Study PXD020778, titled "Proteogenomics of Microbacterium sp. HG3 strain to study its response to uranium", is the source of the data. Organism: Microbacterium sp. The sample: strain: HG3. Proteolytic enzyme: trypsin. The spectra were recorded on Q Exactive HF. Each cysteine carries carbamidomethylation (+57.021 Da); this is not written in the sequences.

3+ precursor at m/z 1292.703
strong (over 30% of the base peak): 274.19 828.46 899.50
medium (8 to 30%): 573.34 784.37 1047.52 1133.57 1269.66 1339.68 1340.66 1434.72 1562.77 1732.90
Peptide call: LGKPVGICGEAAADPLLAVVLVGLGATSLSM(ox)APSALADVR (confidence 60%); alternatively something else (confidence 40%)
Precursor neutral mass: 3875.087 Da
Annotation: {"274.19": "y2", "573.34": "y5", "828.46": "y8", "899.50": "y9", "1133.57": "y11", "1434.72": "y14", "1732.90": "y18", "1339.68": "b14"}